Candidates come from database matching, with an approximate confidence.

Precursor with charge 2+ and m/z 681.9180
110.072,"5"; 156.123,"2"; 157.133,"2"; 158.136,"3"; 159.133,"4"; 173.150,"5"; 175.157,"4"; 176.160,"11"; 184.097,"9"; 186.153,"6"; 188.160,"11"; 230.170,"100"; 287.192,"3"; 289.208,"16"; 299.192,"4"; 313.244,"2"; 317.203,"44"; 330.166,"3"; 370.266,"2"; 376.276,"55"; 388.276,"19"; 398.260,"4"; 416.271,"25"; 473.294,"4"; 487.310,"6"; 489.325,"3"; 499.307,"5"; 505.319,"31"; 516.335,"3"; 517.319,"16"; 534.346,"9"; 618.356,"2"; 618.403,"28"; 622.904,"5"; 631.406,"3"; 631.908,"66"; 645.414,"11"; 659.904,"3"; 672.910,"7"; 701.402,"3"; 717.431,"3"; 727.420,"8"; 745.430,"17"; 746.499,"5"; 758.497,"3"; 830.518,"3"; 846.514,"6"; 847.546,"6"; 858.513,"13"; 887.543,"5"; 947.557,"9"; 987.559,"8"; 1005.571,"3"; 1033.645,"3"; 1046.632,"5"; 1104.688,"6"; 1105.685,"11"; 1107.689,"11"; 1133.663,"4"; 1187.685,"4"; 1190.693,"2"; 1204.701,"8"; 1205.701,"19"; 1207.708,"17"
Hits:
1. (tmt)-SVTK(succ)LEK(tmt) | high
PTMs: a TMT 6/10/11-plex tag on the N-terminus, succinylation on K4 and a TMT 6/10/11-plex tag on K7; Monoisotopic mass: 1361.8172 Da; Backbone bonds with an ion: 6 of 6; From protein: Tropomyosin alpha-1 chain (Tpm1, P58771); Measured neutral mass: 1361.821 Da; Order not shown by the fragments: none
Identified fragments: 376.276 (y(1)); 505.319 (y(2)); 618.403 (y(3)); 846.514 (y(4)); 947.557 (y(5)); 1046.632 (y(6)); 317.203 (b(1)); 416.271 (b(2)); 517.319 (b(3)); 745.430 (b(4)); 858.513 (b(5)); 987.559 (b(6)); 487.310 (y(2)-H2O); 398.260 (b(2)-H2O); 499.307 (b(3)-H2O); 727.420 (b(4)-H2O); 289.208 (a(1)); 388.276 (a(2)); 489.325 (a(3)); 717.431 (a(4)); 830.518 (a(5)); 672.910 (precursor-H2O 2+); 330.166 (internal TK(succ)); 230.170 (tag ion)

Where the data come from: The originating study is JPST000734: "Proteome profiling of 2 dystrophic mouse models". The sample was prepared from Mus musculus. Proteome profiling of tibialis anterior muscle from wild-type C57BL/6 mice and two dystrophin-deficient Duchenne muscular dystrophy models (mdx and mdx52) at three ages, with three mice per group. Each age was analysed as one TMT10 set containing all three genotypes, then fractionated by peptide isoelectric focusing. Sample details: strain: C57BL/6 background; material: tibialis anterior muscle; health: mixed: healthy and Duchenne muscular dystrophy models; time: 80 weeks of age; multiplexed genotypes: wild type, mdx, mdx52 (3 mice each); fraction: IEF fraction 59. Digestion: trypsin. Measured on Q Exactive (HCD).